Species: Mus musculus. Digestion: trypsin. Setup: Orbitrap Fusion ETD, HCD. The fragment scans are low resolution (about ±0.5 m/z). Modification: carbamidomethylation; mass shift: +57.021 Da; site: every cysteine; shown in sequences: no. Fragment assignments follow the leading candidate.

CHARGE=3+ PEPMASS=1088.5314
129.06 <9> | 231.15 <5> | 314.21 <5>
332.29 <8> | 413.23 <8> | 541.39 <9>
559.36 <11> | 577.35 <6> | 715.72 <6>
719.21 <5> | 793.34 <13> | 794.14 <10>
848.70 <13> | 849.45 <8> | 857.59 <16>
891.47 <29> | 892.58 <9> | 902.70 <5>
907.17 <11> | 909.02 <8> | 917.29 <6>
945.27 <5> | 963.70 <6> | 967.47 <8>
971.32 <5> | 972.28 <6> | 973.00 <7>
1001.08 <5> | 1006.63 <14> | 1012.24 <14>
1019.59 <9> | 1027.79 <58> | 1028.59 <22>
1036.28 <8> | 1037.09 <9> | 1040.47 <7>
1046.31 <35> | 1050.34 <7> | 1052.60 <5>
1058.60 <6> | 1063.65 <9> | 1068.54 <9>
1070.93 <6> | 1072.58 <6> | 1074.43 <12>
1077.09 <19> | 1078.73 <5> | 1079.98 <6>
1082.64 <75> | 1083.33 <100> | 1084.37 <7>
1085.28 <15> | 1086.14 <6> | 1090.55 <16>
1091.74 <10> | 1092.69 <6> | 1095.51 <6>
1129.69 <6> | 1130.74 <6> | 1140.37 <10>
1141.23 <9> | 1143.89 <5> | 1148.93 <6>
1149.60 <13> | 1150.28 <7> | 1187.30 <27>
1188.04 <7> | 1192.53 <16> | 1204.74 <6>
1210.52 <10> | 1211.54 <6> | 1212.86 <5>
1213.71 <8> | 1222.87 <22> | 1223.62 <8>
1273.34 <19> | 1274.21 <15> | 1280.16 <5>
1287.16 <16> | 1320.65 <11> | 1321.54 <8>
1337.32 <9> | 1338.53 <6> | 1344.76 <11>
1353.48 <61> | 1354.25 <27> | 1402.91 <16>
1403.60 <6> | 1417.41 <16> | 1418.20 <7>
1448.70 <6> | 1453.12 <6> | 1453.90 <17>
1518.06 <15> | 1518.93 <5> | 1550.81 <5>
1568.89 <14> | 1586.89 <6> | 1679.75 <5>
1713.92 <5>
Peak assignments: 577.35 is y5, 891.47 is y8, 1006.63 is y9, 1320.65 is y11, 1448.70 is y12, 793.34 is y13++, 1713.92 is y14, 857.59 is y14++, 907.17 is y15++, 1027.79 is y18++, 1085.28 is y19++, 1222.87 is y21++, 1273.34 is y22++, 1353.48 is y23++, 1402.91 is y24++, 1453.12 is y25++, 1518.06 is y26++, 1012.24 is y26+++, 1046.31 is y27+++, 559.36 is b5, 719.21 is b6, 967.47 is b8, 1095.51 is b9, 1210.52 is b10, 1550.81 is b14, 1129.69 is b19++, 1187.30 is b20++, 541.39 is b5-H2O, 1192.53 is y10 or b10-H2O, 1082.64 is precursor-H2O+++, 1083.33 is precursor-NH3+++, 892.58 is y8 isotope, 1211.54 is b10 isotope
Sequences that fit:
1. KTETVCTFQDGALVQHQQWDGKESTITR - secure
Modifications: only the fixed ones
Monoisotopic mass: 3262.5677 Da
Mass error: +1.4 ppm
Share of listed intensity explained: 54%
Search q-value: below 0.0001
Organism: Mus musculus
Residues the ladder does not order: G11-L13, Q18-W19, G21-E23, S24-R28